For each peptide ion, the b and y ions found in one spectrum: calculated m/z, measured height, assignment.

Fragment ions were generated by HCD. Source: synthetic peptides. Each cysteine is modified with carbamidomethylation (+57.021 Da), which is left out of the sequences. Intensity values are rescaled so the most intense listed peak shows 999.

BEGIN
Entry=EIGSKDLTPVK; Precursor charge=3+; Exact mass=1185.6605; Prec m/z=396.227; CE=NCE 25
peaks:
147.11 = 280 = y1
172.12 = 190 = y3 2+
222.64 = 40 = y4 2+
243.13 = 30 = b2
246.18 = 110 = y2
343.23 = 849 = y3
400.75 = 110 = y7 2+
444.28 = 150 = y4
472.77 = 999 = y9 2+
529.32 = 40 = y10 2+
557.37 = 50 = y5
672.39 = 130 = y6
800.49 = 20 = y7
END

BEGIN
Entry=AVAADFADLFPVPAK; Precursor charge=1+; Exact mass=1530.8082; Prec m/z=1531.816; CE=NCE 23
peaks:
315.20 = 160 = y3
511.32 = 999 = y5
575.28 = 60 = b6
646.32 = 70 = b7
658.39 = 460 = y6
761.35 = 120 = b8
771.48 = 460 = y7
874.43 = 380 = b9
886.50 = 140 = y8
1021.50 = 739 = b10
1104.61 = 360 = y10
1118.55 = 100 = b11
1217.62 = 490 = b12
1219.64 = 30 = y11
1290.67 = 30 = y12
1385.71 = 80 = b14
END

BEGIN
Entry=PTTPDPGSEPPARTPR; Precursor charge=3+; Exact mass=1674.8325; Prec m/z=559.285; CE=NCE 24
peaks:
199.11 = 130 = b2
300.16 = 130 = b3
397.74 = 190 = y7 2+
512.24 = 120 = b5
534.28 = 20 = y10 2+
582.81 = 959 = y11 2+
640.32 = 60 = y12 2+
688.85 = 999 = y13 2+
739.37 = 430 = y14 2+
789.90 = 200 = y15 2+
882.38 = 30 = b9
END

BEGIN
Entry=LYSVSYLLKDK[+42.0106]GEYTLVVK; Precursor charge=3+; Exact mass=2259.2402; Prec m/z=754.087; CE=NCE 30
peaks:
147.11 = 100 = y1
173.13 = 10 = y3 2+
246.18 = 170 = y2
277.15 = 400 = b2
345.25 = 60 = y3
364.19 = 230 = b3
550.29 = 20 = b5
661.37 = 160 = y11 2+
717.91 = 130 = y12 2+
722.44 = 70 = y6
774.46 = 160 = y13 2+
855.99 = 140 = y14 2+
899.50 = 539 = y15 2+
908.51 = 130 = y8
949.04 = 190 = y16 2+
992.55 = 999 = y17 2+
1074.09 = 190 = y18 2+
1078.61 = 100 = y9
1193.64 = 190 = y10
1321.74 = 120 = y11
1434.82 = 40 = y12
END

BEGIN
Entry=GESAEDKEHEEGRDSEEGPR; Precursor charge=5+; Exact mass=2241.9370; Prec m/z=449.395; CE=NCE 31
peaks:
175.12 = 312 = y1
187.07 = 520 = b2
272.17 = 270 = y2
329.19 = 583 = y3
458.24 = 229 = y4
466.54 = 270 = y12 3+
501.73 = 520 = y9 2+
552.25 = 749 = y14 3+
566.25 = 770 = y10 2+
590.59 = 812 = y15 3+
630.78 = 958 = y11 2+
633.61 = 833 = y16 3+
657.29 = 541 = y17 3+
674.31 = 146 = y6
699.31 = 999 = y12 2+
763.83 = 749 = y13 2+
885.39 = 125 = y15 2+
END

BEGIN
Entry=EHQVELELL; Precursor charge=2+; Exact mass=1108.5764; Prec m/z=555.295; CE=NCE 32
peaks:
132.10 = 519 = y1
245.19 = 440 = y2
267.11 = 220 = b2
312.14 = 20 = b5 2+
368.68 = 20 = b6 2+
395.17 = 460 = b3
433.21 = 30 = b7 2+
494.24 = 300 = b4
623.28 = 639 = b5
736.36 = 649 = b6
865.41 = 999 = b7
978.49 = 110 = b8
END

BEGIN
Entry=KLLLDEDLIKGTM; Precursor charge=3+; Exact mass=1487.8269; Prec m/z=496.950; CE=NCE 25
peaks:
150.06 = 290 = y1
242.19 = 90 = b2
251.11 = 20 = y2
275.16 = 70 = y5 2+
292.19 = 10 = b5 2+
308.13 = 30 = y3
331.70 = 150 = y6 2+
355.27 = 130 = b3
356.72 = 30 = b6 2+
389.21 = 30 = y7 2+
414.23 = 90 = b7 2+
436.22 = 420 = y4
453.73 = 10 = y8 2+
468.35 = 150 = b4
470.77 = 20 = b8 2+
549.31 = 999 = y5
583.38 = 270 = b5
619.87 = 30 = b11 2+
662.39 = 240 = y6
670.40 = 290 = b12 2+
712.42 = 130 = b6
777.42 = 160 = y7
827.45 = 709 = b7
906.46 = 10 = y8
940.53 = 170 = b8
1053.62 = 80 = b9
END

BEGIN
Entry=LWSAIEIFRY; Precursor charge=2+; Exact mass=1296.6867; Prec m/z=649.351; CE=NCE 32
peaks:
182.08 = 60 = y1
300.17 = 220 = b2
338.18 = 40 = y2
387.20 = 50 = b3
485.25 = 80 = y3
598.33 = 120 = y4
727.38 = 260 = y5
840.46 = 220 = y6
911.50 = 180 = y7
998.53 = 999 = y8
1184.61 = 60 = y9
END

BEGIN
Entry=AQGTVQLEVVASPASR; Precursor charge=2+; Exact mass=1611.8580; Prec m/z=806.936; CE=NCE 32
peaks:
175.12 = 80 = y1
200.10 = 350 = b2
257.12 = 130 = b3
262.15 = 30 = y2
333.19 = 20 = y3
358.17 = 160 = b4
430.24 = 470 = y4
457.24 = 110 = b5
458.25 = 20 = y9 2+
517.27 = 509 = y5
585.30 = 60 = b6
588.31 = 639 = y6
687.38 = 739 = y7
698.38 = 70 = b7
786.45 = 669 = y8
827.43 = 60 = b8
915.49 = 999 = y9
926.49 = 60 = b9
1025.56 = 20 = b10
1028.57 = 819 = y10
1096.60 = 10 = b11
1156.63 = 899 = y11
1255.70 = 340 = y12
1356.75 = 70 = y13
1413.77 = 300 = y14
END

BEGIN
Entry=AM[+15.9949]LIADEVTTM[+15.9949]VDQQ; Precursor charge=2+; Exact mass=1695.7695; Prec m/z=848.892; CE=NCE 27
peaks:
147.08 = 999 = y1
219.08 = 579 = b2
275.14 = 400 = y2
332.16 = 999 = b3
390.16 = 390 = y3
445.25 = 450 = b4
489.23 = 310 = y4
516.29 = 210 = b5
631.31 = 180 = b6
636.27 = 380 = y5
737.31 = 300 = y6
760.35 = 360 = b7
838.36 = 410 = y7
859.42 = 529 = b8
937.43 = 150 = y8
960.47 = 170 = b9
1061.52 = 90 = b10
1181.50 = 50 = y10
1208.55 = 150 = b11
1252.54 = 100 = y11
1307.62 = 150 = b12
1365.62 = 40 = y12
1422.65 = 90 = b13
1550.71 = 80 = b14
END

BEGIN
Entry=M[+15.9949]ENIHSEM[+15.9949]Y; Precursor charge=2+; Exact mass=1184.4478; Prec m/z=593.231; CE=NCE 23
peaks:
182.08 = 170 = y1
277.09 = 130 = b2
329.12 = 210 = y2
391.13 = 40 = b3
429.18 = 110 = b7 2+
458.16 = 20 = y3
502.69 = 999 = b8 2+
504.21 = 50 = b4
545.19 = 50 = y4
641.27 = 90 = b5
682.25 = 110 = y5
728.30 = 70 = b6
795.33 = 50 = y6
857.35 = 240 = b7
909.38 = 180 = y7
1004.38 = 210 = b8
1038.42 = 30 = y8
END

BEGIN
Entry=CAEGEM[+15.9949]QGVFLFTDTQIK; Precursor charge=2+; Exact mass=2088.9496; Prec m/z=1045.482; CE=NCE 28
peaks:
147.11 = 110 = y1
232.08 = 260 = b2
260.20 = 100 = y2
361.12 = 330 = b3
388.26 = 30 = y3
418.14 = 100 = b4
489.30 = 240 = y4
547.18 = 170 = b5
604.33 = 150 = y5
694.22 = 100 = b6
705.38 = 470 = y6
772.39 = 30 = y13 2+
822.28 = 120 = b7
852.45 = 669 = y7
879.30 = 110 = b8
929.95 = 80 = y16 2+
965.53 = 470 = y8
978.37 = 270 = b9
1112.60 = 999 = y9
1125.43 = 110 = b10
1211.67 = 150 = y10
1238.52 = 150 = b11
1268.69 = 509 = y11
1396.75 = 170 = y12
1543.78 = 110 = y13
1729.85 = 100 = y15
END

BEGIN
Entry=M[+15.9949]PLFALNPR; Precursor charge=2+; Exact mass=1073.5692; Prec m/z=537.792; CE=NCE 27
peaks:
175.12 = 20 = y1
245.10 = 330 = b2
272.17 = 160 = y2
358.18 = 450 = b3
386.21 = 170 = y3
415.75 = 30 = y7 2+
464.27 = 210 = y8 2+
499.30 = 390 = y4
505.25 = 120 = b4
570.34 = 669 = y5
576.29 = 50 = b5
689.37 = 20 = b6
717.40 = 999 = y6
803.41 = 20 = b7
830.49 = 320 = y7
927.54 = 160 = y8
END

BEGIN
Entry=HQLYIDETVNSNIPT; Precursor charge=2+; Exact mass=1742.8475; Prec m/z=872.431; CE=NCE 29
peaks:
217.12 = 999 = y2
266.12 = 70 = b2
330.20 = 20 = y3
379.21 = 40 = b3
500.74 = 40 = b8 2+
542.27 = 70 = b4
550.27 = 20 = b9 2+
650.81 = 80 = b11 2+
655.36 = 90 = b5
764.38 = 100 = b13 2+
770.38 = 70 = b6
899.43 = 90 = b7
1000.47 = 110 = b8
1099.54 = 120 = b9
1213.58 = 50 = b10
1300.62 = 30 = b11
1414.66 = 150 = b12
1527.74 = 230 = b13
END